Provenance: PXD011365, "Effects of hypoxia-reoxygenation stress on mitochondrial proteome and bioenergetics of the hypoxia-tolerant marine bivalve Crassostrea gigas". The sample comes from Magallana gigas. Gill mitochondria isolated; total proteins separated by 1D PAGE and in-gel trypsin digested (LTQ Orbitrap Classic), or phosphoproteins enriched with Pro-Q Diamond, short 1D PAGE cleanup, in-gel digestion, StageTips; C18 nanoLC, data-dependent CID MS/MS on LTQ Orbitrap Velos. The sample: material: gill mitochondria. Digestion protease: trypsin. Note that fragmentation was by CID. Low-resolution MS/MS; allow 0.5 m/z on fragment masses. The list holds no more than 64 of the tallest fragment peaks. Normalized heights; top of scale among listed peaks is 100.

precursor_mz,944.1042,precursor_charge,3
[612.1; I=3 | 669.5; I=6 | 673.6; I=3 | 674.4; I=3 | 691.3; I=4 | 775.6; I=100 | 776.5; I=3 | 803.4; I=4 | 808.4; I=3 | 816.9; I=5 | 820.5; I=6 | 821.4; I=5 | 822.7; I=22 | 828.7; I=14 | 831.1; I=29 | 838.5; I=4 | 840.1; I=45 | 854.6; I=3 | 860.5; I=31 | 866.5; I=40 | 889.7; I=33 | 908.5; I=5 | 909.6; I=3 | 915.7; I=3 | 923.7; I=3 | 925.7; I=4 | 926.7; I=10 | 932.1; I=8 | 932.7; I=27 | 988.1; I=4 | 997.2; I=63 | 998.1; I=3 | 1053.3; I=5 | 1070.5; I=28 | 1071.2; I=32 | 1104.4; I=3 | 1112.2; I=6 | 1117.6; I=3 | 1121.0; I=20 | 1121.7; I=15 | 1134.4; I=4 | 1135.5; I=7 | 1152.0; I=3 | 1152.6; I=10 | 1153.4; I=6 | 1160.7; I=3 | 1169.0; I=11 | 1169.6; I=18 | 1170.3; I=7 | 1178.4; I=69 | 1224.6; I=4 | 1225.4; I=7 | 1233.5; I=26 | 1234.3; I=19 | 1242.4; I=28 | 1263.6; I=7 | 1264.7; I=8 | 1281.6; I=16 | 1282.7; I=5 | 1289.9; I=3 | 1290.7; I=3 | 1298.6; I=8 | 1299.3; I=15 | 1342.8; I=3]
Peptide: SFIQNTFSQVEPDDYNHALNEFSK (0.99)
Formula: C126H180N32O43
Precursor error: +0.9 ppm
Intensity explained: 63%
Backbone bonds with an ion: 12 of 23
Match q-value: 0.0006
Precursor neutral mass: 2829.291 Da
Order not shown by the fragments: S1-F2, S8-Q9, P12-H17, A18-F22
Labelled peaks:
y13++: 775.6
y20++: 1178.4
y17++: 997.2
y14++: 840.1
y22+++: 866.5
y15++: 889.7
y14-H2O++: 831.1
y21++: 1242.4
y18++: 1070.5
y19++: 1121.0
b11: 1281.6
b22++: 1299.3
y21+++: 828.7
y20-H2O++: 1169.0
b10: 1152.6
y22++: 1298.6
b10-NH3: 1135.5
b11-H2O: 1263.6
b10 iso1: 1153.4
b11 iso1: 1282.7
b7: 838.5
b6: 691.3
b23++: 1342.8
y7: 808.4